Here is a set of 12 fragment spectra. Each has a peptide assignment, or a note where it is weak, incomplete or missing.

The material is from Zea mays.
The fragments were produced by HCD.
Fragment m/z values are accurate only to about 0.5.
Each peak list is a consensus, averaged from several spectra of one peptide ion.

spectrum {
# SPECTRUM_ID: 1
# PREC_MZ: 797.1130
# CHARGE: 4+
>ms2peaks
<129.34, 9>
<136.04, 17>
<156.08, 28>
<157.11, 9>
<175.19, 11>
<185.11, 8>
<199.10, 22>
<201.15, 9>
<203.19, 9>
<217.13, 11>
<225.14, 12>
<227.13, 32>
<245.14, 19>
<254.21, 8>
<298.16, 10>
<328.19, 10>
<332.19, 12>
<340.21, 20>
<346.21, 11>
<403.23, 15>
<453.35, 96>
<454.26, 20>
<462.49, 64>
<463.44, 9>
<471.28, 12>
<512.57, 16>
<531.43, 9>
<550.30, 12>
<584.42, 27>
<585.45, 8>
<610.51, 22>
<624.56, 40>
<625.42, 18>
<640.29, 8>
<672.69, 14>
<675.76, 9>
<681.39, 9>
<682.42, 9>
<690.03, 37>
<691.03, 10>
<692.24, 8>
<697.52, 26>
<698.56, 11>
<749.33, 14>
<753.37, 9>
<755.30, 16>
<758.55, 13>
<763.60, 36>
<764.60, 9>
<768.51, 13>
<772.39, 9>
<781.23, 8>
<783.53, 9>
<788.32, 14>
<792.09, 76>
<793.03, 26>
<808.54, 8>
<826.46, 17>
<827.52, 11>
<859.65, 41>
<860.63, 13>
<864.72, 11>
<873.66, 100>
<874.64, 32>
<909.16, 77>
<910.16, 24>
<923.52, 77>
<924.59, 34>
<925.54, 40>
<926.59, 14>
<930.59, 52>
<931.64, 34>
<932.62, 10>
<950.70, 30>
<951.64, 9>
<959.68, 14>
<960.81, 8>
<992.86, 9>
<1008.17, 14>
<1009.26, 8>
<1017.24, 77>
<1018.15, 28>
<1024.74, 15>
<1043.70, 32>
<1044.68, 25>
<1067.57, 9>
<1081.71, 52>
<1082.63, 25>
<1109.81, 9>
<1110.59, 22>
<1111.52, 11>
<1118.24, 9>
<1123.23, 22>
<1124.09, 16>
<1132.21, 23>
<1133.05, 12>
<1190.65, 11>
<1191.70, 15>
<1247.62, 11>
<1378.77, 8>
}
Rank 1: RPEEIGAGDQGHMFGYATDETPELMPLSH
Confidence: confident
Modifications: none
Theoretical neutral mass: 3184.4230 Da
Bond coverage: 19 of 28
Ion assignments: {"y1+": 156.08, "y4+": 453.35, "y4++": 227.13, "y5+": 584.42, "y6+": 697.52, "y7+": 826.46, "y8+": 923.52, "y8++": 462.49, "y9+": 1024.74, "b2+": 254.21, "b6+": 682.42, "b9+": 925.54, "b11+": 1110.59, "b12+": 1247.62, "b12++": 624.56, "b13+": 1378.77, "b13++": 690.03, "b14++": 763.60, "b15++": 792.09, "b16++": 873.66, "b17++": 909.16, "b18++": 959.68, "b19++": 1017.24, "b20++": 1081.71, "b21++": 1132.21, "y2-H2O+": 225.14, "y7-H2O+": 808.54, "b18-H2O++": 950.70, "b19-H2O++": 1008.17, "immonium Y": 136.04, "y4+ isotope": 454.26, "y5+ isotope": 585.45, "y6+ isotope": 698.56, "y7+ isotope": 827.52, "y8+ isotope": 924.59, "b9+ isotope": 926.59, "b11+ isotope": 1111.52}

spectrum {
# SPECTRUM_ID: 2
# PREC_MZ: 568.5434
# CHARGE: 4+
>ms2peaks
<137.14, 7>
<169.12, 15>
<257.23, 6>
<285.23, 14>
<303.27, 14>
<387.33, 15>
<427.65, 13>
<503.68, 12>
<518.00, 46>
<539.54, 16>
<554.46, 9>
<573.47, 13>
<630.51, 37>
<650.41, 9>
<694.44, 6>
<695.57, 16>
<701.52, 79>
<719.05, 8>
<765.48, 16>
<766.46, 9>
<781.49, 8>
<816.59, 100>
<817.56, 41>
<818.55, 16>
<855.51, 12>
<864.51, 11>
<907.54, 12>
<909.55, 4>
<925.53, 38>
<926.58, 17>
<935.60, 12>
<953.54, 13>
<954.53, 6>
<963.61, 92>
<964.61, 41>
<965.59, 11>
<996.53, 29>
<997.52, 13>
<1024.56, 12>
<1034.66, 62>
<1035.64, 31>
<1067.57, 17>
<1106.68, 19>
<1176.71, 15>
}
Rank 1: VATEHWGTAAAAAAFDADLVRK
Confidence: confident
Modifications: none
Theoretical neutral mass: 2270.1444 Da
Bond coverage: 11 of 21
Ion assignments: {"y2+": 303.27, "y5+": 630.51, "y6+": 701.52, "y7+": 816.59, "y8+": 963.61, "y9+": 1034.66, "y9++": 518.00, "y11+": 1176.71, "y14++": 695.57, "b7+": 781.49, "b9+": 953.54, "b10+": 1024.56, "y2-H2O+": 285.23, "y16-H2O++": 765.48, "b8-H2O+": 864.51, "b11-H2O++": 539.54, "a9+": 925.53, "a10+": 996.53, "b19++ or b9-H2O+": 935.60, "y7+ isotope": 817.56, "b9+ isotope": 954.53, "y8+ isotope": 964.61, "y9+ isotope": 1035.64}

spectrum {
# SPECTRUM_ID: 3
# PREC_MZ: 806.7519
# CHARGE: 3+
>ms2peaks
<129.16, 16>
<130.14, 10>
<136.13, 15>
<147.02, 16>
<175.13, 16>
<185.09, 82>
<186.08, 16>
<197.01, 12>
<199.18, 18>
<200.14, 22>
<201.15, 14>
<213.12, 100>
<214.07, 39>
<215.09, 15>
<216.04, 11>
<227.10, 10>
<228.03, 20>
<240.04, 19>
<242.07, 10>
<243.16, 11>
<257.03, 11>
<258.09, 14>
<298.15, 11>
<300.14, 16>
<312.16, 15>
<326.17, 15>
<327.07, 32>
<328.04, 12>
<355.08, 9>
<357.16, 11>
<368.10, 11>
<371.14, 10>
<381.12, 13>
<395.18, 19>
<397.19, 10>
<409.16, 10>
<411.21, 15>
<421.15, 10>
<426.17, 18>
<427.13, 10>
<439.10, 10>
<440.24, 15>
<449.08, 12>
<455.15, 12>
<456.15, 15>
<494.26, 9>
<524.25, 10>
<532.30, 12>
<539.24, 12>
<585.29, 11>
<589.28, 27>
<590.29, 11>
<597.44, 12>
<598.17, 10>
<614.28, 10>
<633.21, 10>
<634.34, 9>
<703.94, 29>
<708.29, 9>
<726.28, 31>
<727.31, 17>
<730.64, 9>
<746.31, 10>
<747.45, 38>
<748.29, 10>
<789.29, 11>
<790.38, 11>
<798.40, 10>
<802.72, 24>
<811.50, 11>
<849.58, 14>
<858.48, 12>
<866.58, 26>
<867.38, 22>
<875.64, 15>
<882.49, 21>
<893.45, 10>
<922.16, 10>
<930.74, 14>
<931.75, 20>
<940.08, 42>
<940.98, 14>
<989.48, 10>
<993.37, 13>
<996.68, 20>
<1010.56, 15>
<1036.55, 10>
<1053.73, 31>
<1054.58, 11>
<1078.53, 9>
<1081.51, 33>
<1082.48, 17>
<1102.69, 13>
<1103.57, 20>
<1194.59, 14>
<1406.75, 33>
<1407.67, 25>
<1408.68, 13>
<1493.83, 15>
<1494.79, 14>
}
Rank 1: VLVN[+0.9840]IEQQSPDIAQGVHGHFTK
Confidence: possible
Alternative assignments: VLVNIEQ[+0.9840]QSPDIAQGVHGHFTK - unlikely; VLVNIEQQ[+0.9840]SPDIAQGVHGHFTK - unlikely
The peaks do not settle the modification site.
Ion assignments under the best match: {"y1+": 147.02, "y3+": 395.18, "y4+": 532.30, "y5+": 589.28, "y6+": 726.28, "y8+": 882.49, "y9+": 1010.56, "y10+": 1081.51, "y11+": 1194.59, "y13+": 1406.75, "y13++": 703.94, "y14+": 1493.83, "y14++": 747.45, "y15++": 811.50, "y16++": 875.64, "y17++": 940.08, "y18++": 996.68, "y19++": 1053.73, "y20++": 1103.57, "b2+": 213.12, "b3+": 312.16, "y6-H2O+": 708.29, "b4-H2O+": 409.16, "a2+": 185.09, "y5+ isotope": 590.29, "y6+ isotope": 727.31, "y10+ isotope": 1082.48, "y13+ isotope": 1407.67, "y14+ isotope": 1494.79}

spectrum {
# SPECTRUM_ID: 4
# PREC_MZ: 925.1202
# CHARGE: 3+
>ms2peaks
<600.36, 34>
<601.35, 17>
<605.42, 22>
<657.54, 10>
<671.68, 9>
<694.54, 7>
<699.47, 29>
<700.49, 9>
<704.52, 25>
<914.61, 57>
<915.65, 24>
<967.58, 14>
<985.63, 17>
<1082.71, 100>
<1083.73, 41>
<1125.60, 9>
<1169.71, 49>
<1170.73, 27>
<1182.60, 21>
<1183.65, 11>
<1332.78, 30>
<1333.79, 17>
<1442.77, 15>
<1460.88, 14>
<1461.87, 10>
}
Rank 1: RVGDGDVGPNTGGMGAYSPAPIVTDELK
Confidence: probable
Modifications: none
Theoretical neutral mass: 2772.3389 Da
Bond coverage: 13 of 27
Ion assignments: {"y5+": 605.42, "y6+": 704.52, "y8+": 914.61, "y9+": 985.63, "y10+": 1082.71, "y11+": 1169.71, "y12+": 1332.78, "y14+": 1460.88, "b6+": 600.36, "b7+": 699.47, "b10+": 967.58, "b12+": 1125.60, "b13+": 1182.60, "b14++": 657.54, "b6+ isotope": 601.35, "b7+ isotope": 700.49, "y8+ isotope": 915.65, "y10+ isotope": 1083.73, "y11+ isotope": 1170.73, "b13+ isotope": 1183.65, "y12+ isotope": 1333.79, "y14+ isotope": 1461.87}

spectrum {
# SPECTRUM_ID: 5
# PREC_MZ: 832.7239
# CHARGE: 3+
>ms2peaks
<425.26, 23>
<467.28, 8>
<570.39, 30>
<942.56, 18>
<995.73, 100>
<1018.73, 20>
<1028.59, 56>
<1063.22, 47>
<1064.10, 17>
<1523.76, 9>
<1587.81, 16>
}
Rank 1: SAAAAAPAAGGISGHSNYTVGDFM[+15.9949]TR
Confidence: possible
Ion assignments: {"y4+": 570.39, "y8+": 942.56, "y14+": 1587.81, "y21++": 1063.22, "y20-H2O++": 1018.73, "b6-H2O+": 425.26, "b23-H2O++": 1028.59}

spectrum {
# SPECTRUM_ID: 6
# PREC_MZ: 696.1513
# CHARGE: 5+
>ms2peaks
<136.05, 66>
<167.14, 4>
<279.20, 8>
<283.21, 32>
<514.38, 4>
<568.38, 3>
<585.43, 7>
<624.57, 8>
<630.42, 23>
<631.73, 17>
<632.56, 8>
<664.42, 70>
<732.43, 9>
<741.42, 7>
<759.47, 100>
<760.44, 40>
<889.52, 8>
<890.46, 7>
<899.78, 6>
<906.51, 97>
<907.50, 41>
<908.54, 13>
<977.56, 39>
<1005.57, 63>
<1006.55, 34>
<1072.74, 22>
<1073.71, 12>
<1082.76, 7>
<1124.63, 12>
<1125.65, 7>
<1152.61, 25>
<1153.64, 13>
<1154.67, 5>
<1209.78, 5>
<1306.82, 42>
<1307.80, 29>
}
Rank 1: RTEGGEEFVFYDGPPFATGLPHYGHILAGTIK
Confidence: probable
Modifications: none
Theoretical neutral mass: 3475.7201 Da
Bond coverage: 10 of 31
Ion assignments: {"y10+": 1072.74, "y11+": 1209.78, "y12+": 1306.82, "y18+++": 631.73, "y19+++": 664.42, "b6+": 630.42, "b7+": 759.47, "b8+": 906.51, "b9+": 1005.57, "b10+": 1152.61, "y6-NH3+": 585.43, "b7-H2O+": 741.42, "a9+": 977.56, "a10+": 1124.63, "immonium Y": 136.05, "b7+ isotope": 760.44, "b8+ isotope": 907.50, "b9+ isotope": 1006.55, "y10+ isotope": 1073.71, "b10+ isotope": 1153.64, "y12+ isotope": 1307.80}

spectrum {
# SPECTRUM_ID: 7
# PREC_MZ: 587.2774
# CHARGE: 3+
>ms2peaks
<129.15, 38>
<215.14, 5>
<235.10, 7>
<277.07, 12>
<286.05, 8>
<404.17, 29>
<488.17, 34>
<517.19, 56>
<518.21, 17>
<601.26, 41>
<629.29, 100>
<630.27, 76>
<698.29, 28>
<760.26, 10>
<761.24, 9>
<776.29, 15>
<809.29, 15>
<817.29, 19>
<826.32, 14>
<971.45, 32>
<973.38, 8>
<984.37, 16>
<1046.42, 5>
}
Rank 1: REMVIM[+15.9949]GTQYAGEMK
Confidence: probable
Modifications: oxidation on M6
Theoretical neutral mass: 1758.8103 Da
Bond coverage: 5 of 14
Ion assignments: {"y6+": 698.29, "y7+": 826.32, "y9+": 984.37, "b2+": 286.05, "b5+": 629.29, "b6+": 776.29, "y5-H2O+": 517.19, "y7-NH3+": 809.29, "a1+": 129.15, "a4+": 488.17, "a5+": 601.26}

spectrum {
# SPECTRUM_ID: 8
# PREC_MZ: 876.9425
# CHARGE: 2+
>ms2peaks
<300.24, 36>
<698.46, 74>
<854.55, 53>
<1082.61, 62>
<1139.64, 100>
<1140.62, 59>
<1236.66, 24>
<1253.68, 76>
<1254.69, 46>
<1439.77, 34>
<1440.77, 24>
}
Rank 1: TVIWNGPMGVFEFQK
Confidence: probable
Modifications: none
Theoretical neutral mass: 1751.8705 Da
Bond coverage: 6 of 14
Ion assignments: {"y5+": 698.46, "y7+": 854.55, "y9+": 1082.61, "y10+": 1139.64, "y11+": 1253.68, "y12+": 1439.77, "y11-NH3+": 1236.66, "y10+ isotope": 1140.62, "y11+ isotope": 1254.69, "y12+ isotope": 1440.77}

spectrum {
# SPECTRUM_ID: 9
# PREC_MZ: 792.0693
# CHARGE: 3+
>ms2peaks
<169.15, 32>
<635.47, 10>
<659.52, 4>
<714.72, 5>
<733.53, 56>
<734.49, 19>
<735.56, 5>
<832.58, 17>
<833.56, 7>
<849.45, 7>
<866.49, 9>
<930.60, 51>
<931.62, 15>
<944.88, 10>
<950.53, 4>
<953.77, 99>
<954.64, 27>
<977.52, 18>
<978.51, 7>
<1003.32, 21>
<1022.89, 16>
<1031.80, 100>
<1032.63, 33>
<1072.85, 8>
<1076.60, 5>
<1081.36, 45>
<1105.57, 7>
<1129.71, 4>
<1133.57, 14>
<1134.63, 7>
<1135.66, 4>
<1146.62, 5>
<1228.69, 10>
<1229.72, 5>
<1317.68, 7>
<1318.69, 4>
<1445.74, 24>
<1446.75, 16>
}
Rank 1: VNVGVGAYRDDNGQPVVLSC[+57.0215]VR
Confidence: probable
Modifications: carbamidomethylation on C20
Theoretical neutral mass: 2373.1859 Da
Bond coverage: 9 of 21
Ion assignments: {"y6+": 733.53, "y7+": 832.58, "y11+": 1228.69, "y17++": 953.77, "y18++": 1003.32, "y19++": 1031.80, "y20++": 1081.36, "b11+": 1146.62, "b13+": 1317.68, "b13++": 659.52, "b14+": 1445.74, "y17-H2O++ or y17-NH3++": 944.88, "y19-H2O++ or y19-NH3++": 1022.89, "y6+ isotope": 734.49, "y7+ isotope": 833.56, "y11+ isotope": 1229.72, "b13+ isotope": 1318.69, "b14+ isotope": 1446.75}

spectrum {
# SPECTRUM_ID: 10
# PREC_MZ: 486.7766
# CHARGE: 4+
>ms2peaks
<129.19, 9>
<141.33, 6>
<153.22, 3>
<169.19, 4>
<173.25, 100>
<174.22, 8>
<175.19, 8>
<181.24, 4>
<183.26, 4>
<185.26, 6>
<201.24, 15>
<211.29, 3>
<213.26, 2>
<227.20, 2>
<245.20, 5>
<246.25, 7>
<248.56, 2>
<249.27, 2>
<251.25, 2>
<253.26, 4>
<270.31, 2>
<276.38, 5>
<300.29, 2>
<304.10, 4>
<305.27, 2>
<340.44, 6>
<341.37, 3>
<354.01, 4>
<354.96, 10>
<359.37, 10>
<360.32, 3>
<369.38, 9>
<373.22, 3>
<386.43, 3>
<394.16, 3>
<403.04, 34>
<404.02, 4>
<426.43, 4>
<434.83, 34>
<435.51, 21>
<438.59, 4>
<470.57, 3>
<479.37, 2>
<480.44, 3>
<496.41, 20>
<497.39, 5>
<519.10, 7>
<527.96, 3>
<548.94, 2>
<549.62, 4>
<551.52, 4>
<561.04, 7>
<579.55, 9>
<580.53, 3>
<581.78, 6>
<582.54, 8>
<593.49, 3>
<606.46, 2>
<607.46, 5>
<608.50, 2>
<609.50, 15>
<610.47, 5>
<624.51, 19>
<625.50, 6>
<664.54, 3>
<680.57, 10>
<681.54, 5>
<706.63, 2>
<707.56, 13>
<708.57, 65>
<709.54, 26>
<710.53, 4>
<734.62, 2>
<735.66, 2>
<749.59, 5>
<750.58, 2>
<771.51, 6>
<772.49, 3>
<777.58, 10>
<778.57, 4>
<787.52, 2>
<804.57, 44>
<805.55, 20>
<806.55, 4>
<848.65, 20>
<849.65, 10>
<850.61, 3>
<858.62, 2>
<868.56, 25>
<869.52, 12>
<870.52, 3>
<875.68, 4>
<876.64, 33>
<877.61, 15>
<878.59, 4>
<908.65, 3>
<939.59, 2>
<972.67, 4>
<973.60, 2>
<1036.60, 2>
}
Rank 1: SIVLRPLEPAPM[+15.9949]QHLAR
Confidence: confident
Modifications: oxidation on M12
Theoretical neutral mass: 1943.0775 Da
Bond coverage: 11 of 16
Ion assignments: {"y1+": 175.19, "y2+": 246.25, "y3+": 359.37, "y4+": 496.41, "y5+": 624.51, "y6+": 771.51, "y7+": 868.56, "y7++": 434.83, "y8+": 939.59, "y9+": 1036.60, "b2+": 201.24, "b3+": 300.29, "b8+": 908.65, "y5-H2O+": 606.46, "y5-NH3+": 607.46, "b2-H2O+": 183.26, "b16-H2O++": 876.64, "a2+": 173.25, "y3+ isotope": 360.32, "y4+ isotope": 497.39, "y5-NH3+ isotope": 608.50, "y5+ isotope": 625.50, "y6+ isotope": 772.49, "y7+ isotope": 869.52}

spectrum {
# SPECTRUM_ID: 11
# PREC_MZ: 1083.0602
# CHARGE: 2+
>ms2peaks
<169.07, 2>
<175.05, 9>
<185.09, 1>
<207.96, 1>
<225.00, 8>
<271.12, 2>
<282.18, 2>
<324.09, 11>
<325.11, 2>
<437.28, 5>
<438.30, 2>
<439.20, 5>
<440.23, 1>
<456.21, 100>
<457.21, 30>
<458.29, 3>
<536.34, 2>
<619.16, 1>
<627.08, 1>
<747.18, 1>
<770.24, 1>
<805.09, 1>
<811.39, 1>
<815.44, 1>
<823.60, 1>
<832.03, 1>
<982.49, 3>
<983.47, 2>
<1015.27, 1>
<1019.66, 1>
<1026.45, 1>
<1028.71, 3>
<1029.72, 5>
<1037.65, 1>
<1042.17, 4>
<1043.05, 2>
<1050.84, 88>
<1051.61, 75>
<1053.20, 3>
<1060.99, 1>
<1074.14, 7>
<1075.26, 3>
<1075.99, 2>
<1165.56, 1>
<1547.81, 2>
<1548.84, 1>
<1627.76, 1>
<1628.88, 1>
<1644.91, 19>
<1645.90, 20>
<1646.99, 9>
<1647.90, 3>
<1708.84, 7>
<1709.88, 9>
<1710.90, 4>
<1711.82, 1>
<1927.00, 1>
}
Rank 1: SHVIVM[+15.9949]GATNRPN[+0.9840]SIDPALR
Confidence: probable
Alternative assignments: SHVIVM[+15.9949]GATN[+0.9840]RPNSIDPALR - unlikely
The peaks do not settle the modification site.
Modifications: oxidation on M6 and deamidation on N13
Theoretical neutral mass: 2164.1059 Da
Bond coverage: 7 of 19
Ion assignments under the best match: {"y1+": 175.05, "y4+": 456.21, "b2+": 225.00, "b3+": 324.09, "b4+": 437.28, "b8+": 811.39, "b10+": 1026.45, "b16+": 1709.88, "y4-NH3+": 439.20, "b11-NH3+": 1165.56, "p-H2O++": 1074.14, "y4-NH3+ isotope": 440.23, "y4+ isotope": 457.21}

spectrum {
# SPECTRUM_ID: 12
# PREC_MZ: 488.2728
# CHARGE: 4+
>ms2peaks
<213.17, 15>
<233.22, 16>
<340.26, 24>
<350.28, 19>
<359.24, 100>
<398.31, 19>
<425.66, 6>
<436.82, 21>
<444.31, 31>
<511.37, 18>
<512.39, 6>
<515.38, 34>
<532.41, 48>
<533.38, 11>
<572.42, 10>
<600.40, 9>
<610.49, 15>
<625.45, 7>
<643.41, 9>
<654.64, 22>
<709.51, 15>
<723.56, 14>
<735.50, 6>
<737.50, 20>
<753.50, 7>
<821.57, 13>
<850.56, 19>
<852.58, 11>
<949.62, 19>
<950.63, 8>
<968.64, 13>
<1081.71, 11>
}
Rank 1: SKLDAQPELFIHLVPDK
Confidence: probable
Modifications: none
Theoretical neutral mass: 1949.0622 Da
Bond coverage: 7 of 16
Ion assignments: {"y3+": 359.24, "y7+": 821.57, "y8+": 968.64, "y9+": 1081.71, "y11++": 654.64, "y11+++": 436.82, "b4+": 444.31, "b5+": 515.38, "b6+": 643.41, "y9-H2O++": 532.41, "y12-H2O++": 709.51, "b6-H2O+": 625.45}